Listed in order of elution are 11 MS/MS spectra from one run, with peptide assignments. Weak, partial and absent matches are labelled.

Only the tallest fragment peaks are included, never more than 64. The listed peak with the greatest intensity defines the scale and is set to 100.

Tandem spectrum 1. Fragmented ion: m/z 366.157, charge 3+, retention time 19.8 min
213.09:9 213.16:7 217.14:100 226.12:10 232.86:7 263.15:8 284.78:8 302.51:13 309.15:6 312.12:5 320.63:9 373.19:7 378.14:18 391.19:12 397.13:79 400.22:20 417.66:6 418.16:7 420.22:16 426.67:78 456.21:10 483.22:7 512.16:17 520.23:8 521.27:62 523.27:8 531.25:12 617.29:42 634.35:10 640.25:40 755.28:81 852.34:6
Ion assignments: [(397.13, "y2+"), (512.16, "y3+"), (640.25, "y4+"), (320.63, "y4++"), (755.28, "y5+"), (378.14, "y5++"), (852.34, "y6+"), (426.67, "y6++"), (284.78, "y6+++"), (483.22, "y7++"), (312.12, "y4-NH3++"), (417.66, "y6-H2O++"), (418.16, "y6-NH3++"), (217.14, "a2+"), (213.09, "int(PD)"), (456.21, "int(PDKD)")]
Potential peptides:
1) MLPDKDC[Cysteinyl]R 90%

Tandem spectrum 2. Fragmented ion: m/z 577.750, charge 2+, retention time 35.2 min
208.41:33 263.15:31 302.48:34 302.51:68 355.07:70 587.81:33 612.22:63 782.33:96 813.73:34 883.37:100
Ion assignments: [(612.22, "y4+"), (782.33, "y6+"), (883.37, "y7+")]
Potential peptides:
1) DGVTGITC[Cysteinyl]NR 35%

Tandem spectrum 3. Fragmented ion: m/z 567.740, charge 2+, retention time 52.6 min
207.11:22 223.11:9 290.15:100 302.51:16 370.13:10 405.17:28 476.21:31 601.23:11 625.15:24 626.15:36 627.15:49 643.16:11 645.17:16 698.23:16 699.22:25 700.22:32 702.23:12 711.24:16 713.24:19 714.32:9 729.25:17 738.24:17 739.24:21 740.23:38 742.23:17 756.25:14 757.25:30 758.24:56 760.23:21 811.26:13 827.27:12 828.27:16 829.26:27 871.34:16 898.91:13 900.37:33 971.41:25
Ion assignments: [(601.23, "y4+"), (714.32, "y5+"), (900.37, "y7+"), (971.41, "y8+"), (207.11, "a2+")]
Potential peptides:
1) YAGEIC[Cysteinyl]GFR 40%

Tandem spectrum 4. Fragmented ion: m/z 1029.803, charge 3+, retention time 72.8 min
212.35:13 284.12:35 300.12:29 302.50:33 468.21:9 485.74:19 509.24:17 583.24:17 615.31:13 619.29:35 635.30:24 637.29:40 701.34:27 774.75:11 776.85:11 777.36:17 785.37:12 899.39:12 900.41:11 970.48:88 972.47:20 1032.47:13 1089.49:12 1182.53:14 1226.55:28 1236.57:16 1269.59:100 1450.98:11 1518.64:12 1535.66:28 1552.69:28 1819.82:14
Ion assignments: [(701.34, "y7+"), (970.48, "y10+"), (485.74, "y10++"), (1269.59, "y13+"), (635.30, "y13++"), (1552.69, "y16+"), (776.85, "y16++"), (284.12, "b3+"), (509.24, "b6+"), (637.29, "b8+"), (1032.47, "b12+"), (1089.49, "b13+"), (1236.57, "b14+"), (1535.66, "b17+"), (619.29, "b8-H2O+"), (1518.64, "b17-NH3+"), (300.12, "int(GEP[Oxidation])"), (777.36, "y16++ isotope")]
Potential peptides:
1) GP[Oxidation]P[Oxidation]GPAGAP[Oxidation]GPQGFQGNPGEP[Oxidation]GEP[Oxidation]GVSGPMGPR 20%
2) GPP[Oxidation]GP[Oxidation]AGAP[Oxidation]GPQGFQGNPGEP[Oxidation]GEP[Oxidation]GVSGPMGPR 15%

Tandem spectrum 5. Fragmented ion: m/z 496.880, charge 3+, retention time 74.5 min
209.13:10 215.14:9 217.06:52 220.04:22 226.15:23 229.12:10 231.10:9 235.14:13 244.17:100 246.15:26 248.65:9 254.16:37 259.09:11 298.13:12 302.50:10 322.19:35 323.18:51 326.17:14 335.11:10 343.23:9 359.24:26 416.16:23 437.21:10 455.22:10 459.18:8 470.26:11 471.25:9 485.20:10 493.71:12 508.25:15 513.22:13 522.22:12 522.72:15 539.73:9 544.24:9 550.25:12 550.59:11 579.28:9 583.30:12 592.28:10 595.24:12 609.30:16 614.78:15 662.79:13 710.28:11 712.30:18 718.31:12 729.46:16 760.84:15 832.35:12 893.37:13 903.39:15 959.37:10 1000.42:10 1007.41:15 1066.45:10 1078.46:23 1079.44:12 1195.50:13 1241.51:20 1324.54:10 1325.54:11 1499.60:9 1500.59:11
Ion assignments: [(322.19, "y2+"), (437.21, "y3+"), (508.25, "y4+"), (609.30, "y5+"), (416.16, "y6++"), (959.37, "y8+"), (592.28, "y5-NH3+")]
Potential peptides:
1) WTELAGC[Cysteinyl]TADFR 35%

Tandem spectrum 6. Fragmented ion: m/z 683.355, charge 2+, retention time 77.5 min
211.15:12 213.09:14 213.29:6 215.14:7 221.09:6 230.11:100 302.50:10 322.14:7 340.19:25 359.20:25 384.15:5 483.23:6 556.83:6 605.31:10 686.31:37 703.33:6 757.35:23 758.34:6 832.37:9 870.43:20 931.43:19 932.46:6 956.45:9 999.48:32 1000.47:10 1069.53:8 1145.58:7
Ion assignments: [(359.20, "y3+"), (686.31, "y6+"), (757.35, "y7+"), (870.43, "y8+"), (999.48, "y9+"), (605.31, "y11++"), (340.19, "int(PIE)")]
Potential peptides:
1) GVPIEIAPDDPSR 99%

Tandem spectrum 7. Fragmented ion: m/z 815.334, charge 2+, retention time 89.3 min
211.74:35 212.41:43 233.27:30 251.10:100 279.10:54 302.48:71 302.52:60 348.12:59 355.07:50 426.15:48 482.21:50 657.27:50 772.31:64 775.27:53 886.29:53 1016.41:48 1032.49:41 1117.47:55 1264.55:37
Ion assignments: [(426.15, "y3+"), (775.27, "y6+"), (1016.41, "y8+"), (1117.47, "y9+"), (1264.55, "y10+"), (279.10, "b2+"), (886.29, "y7-NH3+"), (348.12, "b3-H2O+"), (251.10, "a2+")]
Potential peptides:
1) DYSFTIQAYDC[Cysteinyl]GK 90%

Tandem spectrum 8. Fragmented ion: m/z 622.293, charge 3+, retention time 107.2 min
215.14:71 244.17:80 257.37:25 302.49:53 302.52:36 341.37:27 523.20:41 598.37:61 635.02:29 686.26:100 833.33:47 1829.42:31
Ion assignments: [(244.17, "y2+"), (523.20, "y4+"), (686.26, "y5+"), (833.33, "y6+"), (215.14, "a2+")]
Potential peptides:
1) ELAVQYLNTFYGC[Cysteinyl]PK 40%

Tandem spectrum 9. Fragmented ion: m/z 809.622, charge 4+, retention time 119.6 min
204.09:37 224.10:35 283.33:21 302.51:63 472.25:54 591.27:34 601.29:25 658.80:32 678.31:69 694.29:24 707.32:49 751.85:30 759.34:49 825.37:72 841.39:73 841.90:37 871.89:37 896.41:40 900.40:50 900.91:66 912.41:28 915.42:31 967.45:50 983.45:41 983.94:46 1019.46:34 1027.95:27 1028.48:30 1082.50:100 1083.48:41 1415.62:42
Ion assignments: [(591.27, "y4+"), (678.31, "y5+"), (825.37, "y6+"), (896.41, "y7+"), (967.45, "y8+"), (759.34, "b12++"), (871.89, "b14++"), (900.40, "b15++"), (1027.95, "b18++"), (983.45, "b17-H2O++"), (983.94, "b17-NH3++"), (1019.46, "b18-NH3++"), (900.91, "b15++ isotope")]
Potential peptides:
1) DGWHSWP[Oxidation]IAHQWPQGPSAVDAAFSWEEK 10%
2) DGW[Oxidation]HSWPIAHQWPQGPSAVDAAFSWEEK 10%
3) DGWHSW[Oxidation]PIAHQWPQGPSAVDAAFSWEEK 5%
4) DGWHSWPIAHQW[Oxidation]PQGPSAVDAAFSWEEK 5%

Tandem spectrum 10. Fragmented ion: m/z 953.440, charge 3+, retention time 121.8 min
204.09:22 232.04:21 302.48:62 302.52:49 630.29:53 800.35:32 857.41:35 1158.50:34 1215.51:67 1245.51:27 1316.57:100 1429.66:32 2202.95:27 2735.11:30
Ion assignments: [(857.41, "y7+"), (1158.50, "y10+"), (1215.51, "y11+"), (1316.57, "y12+"), (630.29, "b7+"), (1245.51, "b13+"), (1429.66, "b15+")]
Potential peptides:
1) MGPSSAVPGDSMQLAITGGN[Deamidated]EEGFFTTR 85%

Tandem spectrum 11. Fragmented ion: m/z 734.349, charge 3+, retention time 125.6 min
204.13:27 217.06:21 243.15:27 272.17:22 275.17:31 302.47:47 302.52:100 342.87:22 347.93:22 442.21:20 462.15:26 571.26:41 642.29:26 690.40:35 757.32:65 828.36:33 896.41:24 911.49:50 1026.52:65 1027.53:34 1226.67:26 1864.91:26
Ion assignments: [(204.13, "y2+"), (275.17, "y3+"), (911.49, "y9+"), (1026.52, "y10+"), (442.21, "b4+"), (571.26, "b5+"), (642.29, "b6+"), (757.32, "b7+"), (828.36, "b8+"), (243.15, "a2+")]
Potential peptides:
1) [Delta:H(2)C(2)]-IMNGEADAM[Oxidation]SLDGGFVYIAGK 40%

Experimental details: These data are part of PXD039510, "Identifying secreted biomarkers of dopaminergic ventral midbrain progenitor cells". Species sampled: Homo sapiens. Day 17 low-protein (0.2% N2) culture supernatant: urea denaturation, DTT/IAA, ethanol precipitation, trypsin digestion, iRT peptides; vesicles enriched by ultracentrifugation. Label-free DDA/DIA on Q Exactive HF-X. Sample details: method: label-free LC-MS/MS, Q Exactive HF-X. The protease used was trypsin. Peptide fragmentation: HCD.